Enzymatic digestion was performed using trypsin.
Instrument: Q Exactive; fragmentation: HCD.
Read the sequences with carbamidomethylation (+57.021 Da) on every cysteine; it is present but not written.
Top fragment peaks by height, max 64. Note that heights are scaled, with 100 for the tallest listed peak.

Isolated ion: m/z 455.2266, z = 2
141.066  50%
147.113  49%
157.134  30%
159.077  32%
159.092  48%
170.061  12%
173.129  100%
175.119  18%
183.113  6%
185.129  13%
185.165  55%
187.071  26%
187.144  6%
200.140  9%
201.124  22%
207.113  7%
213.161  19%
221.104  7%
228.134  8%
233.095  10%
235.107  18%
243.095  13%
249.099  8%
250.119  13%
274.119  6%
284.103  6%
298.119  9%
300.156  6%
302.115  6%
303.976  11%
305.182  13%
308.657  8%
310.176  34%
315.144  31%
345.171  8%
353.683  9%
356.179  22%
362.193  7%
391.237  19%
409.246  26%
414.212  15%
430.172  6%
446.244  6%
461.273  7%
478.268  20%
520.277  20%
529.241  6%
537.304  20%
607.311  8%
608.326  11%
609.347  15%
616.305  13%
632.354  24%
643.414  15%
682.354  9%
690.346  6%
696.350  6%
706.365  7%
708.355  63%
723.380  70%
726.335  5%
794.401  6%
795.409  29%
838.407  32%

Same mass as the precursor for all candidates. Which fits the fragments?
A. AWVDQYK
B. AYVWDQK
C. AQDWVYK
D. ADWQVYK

D, that is, ADWQVYK. Matched b and y ions stand at 3 for A, 3 for B, 4 for C and 8 for D.

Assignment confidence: secure
Identified fragments:
- 147.113: y1
- 159.077: a2
- 159.092: imm(W)
- 187.071: b2
- 310.176: y2
- 353.683: y5-NH3++
- 362.193: y5++
- 409.246: y3
- 414.212: WQV internal
- 430.172: DWQ internal
- 520.277: y4-NH3
- 529.241: DWQV internal
- 537.304: y4
- 723.380: y5
- 838.407: y6
Looks chimeric with: LADFGVSAK, charge 2, m/z 454.25; its peaks: b2 185.129, b3 300.156, y3 305.182, y5 461.273, b7 690.346, y8 794.401